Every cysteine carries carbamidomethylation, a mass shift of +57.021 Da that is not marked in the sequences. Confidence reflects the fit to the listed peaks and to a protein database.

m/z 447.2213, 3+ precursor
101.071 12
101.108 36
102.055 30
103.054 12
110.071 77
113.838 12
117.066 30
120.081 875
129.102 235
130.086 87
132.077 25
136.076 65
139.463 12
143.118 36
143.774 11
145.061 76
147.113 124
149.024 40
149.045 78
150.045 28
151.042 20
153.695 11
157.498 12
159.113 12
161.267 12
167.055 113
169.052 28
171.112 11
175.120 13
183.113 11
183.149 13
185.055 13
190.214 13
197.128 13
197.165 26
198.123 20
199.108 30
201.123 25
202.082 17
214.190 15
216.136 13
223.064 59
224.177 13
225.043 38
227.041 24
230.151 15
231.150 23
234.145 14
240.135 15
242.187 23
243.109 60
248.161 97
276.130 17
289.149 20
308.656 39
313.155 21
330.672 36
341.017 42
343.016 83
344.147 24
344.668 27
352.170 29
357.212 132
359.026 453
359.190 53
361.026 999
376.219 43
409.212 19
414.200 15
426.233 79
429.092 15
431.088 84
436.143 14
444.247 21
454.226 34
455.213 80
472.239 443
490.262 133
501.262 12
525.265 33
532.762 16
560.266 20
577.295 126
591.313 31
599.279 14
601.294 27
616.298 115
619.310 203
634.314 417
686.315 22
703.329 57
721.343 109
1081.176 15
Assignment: KLDDFSGSNQTK
Confidence: high, 99%
Theoretical neutral mass: 1338.6416 Da
Share of listed intensity explained: 57%
Bond coverage: 10 of 11
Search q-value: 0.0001
Measured neutral mass: 1338.642 Da
Order not fixed by the main ion series: K1-L2
Annotated peaks: immonium Q = 101.07; a1 = 101.11; int(SG-CO) = 117.07; immonium F = 120.08; y1-H2O = 129.10; y1-NH3 = 130.09; int(SG) = 145.06; y1 = 147.11; int(SN) = 202.08; a2 = 214.19; b2-H2O = 224.18; y2-H2O = 230.15; b2 = 242.19; int(NQ) = 243.11; y2 = 248.16; y5 2+ = 289.15; y6-H2O 2+ = 308.66; int(LDD) = 344.15; b6-H2O 2+ = 344.67; y7-H2O 2+ = 352.17; b3 = 357.21; y3-NH3 = 359.19; y3 = 376.22; a4 = 444.25; b4-H2O = 454.23; b4-NH3 = 455.21; b4 = 472.24; y4 = 490.26; y5-NH3 = 560.27; y5 = 577.30; a5 = 591.31; b5-H2O = 601.29; y6-H2O = 616.30; b5 = 619.31; y6 = 634.31; y7-H2O = 703.33; y7 = 721.34

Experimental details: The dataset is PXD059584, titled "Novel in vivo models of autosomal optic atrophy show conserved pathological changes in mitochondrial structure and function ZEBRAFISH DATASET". The sample material stems from Danio rerio. Conditions of this sample: material: larval heads. Protease used: trypsin. Mass spectrometer used: Q Exactive. Where isotope peaks gave a fragment's charge, it was converted to its singly charged m/z.